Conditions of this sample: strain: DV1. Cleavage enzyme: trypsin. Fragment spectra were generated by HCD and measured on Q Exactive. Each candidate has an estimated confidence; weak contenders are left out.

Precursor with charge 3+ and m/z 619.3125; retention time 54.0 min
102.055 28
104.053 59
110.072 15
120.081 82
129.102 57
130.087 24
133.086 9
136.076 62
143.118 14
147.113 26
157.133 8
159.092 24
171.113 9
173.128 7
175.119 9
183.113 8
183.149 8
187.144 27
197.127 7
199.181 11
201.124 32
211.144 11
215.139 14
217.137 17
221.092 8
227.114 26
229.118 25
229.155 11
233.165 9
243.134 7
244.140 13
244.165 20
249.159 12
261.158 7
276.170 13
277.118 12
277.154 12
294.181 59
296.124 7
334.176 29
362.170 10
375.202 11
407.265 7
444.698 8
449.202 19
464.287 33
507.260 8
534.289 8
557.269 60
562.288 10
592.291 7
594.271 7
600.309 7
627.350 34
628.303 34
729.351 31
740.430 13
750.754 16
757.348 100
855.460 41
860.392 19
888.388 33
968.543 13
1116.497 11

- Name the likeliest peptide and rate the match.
  SRPTDAEMLDLYGLFK
Match probability: 99%
Alternative assignments: -

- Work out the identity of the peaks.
  102.055 is imm. E, 104.053 is imm. M, 120.081 is imm. F, 129.102 is y1-H2O, 130.087 is y1-NH3, 136.076 is imm. Y, 143.118 is int. GL-CO, 147.113 is y1, 171.113 is int. GL, 201.124 is int. LD-CO, 221.092 is int. YG, 227.114 is b2-NH3, 229.118 is int. LD, 233.165 is int. LF-CO, 244.140 is b2, 261.158 is int. LF, 276.170 is y2-H2O, 277.154 is y2-NH3, 294.181 is y2, 334.176 is int. LYG, 407.265 is y3, 444.698 is b8^2+, 449.202 is int. DLYG, 464.287 is y4, 557.269 is b5, 600.309 is a6, 627.350 is y5, 628.303 is b6, 729.351 is a7, 740.430 is y6, 757.348 is b7, 855.460 is y7, 860.392 is a8, 888.388 is b8, 968.543 is y8, 1116.497 is b10

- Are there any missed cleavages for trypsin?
  Missed sites: 0.

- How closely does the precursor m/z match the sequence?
  Taking 619.3135 as the calculated m/z, the error equals -1.6 ppm.